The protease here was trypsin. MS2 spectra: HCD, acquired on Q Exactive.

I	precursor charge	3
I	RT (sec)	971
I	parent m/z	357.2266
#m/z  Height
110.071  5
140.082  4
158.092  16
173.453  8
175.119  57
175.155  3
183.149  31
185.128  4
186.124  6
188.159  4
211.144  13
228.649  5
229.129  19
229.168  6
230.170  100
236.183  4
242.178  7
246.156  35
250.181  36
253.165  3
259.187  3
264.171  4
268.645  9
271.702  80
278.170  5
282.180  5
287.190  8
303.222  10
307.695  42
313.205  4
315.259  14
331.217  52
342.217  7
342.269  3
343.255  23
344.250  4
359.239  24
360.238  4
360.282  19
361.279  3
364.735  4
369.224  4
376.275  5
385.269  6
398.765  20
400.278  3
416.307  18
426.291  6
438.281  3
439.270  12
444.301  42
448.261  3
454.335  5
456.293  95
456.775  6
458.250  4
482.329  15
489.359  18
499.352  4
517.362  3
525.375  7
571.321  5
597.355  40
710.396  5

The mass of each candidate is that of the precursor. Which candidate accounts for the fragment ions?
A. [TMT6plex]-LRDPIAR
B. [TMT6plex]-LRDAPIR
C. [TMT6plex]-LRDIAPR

Option A. The matched b and y ions number 10 for A, 8 for B and 8 for C.

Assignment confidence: 0.90
Alternatives: [TMT6plex]-IRDPLAR (prob. 0.10)
Annotated peaks for the first candidate: 175.119 (y1); 246.156 (y2); 359.239 (y3); 456.293 (y4); 228.649 (y4++); 571.321 (y5); 343.255 (b1); 499.352 (b2); 250.181 (b2++); 307.695 (b3++); 158.092 (y1-NH3); 229.129 (y2-NH3); 342.217 (y3-NH3); 438.281 (y4-H2O); 439.270 (y4-NH3); 710.396 (y6-NH3); 482.329 (b2-NH3); 597.355 (b3-NH3); 315.259 (a1); 183.149 (internal-PI-CO); 185.128 (internal-IA); 211.144 (internal-PI); 282.180 (internal-PIA); 230.170 (whole tag)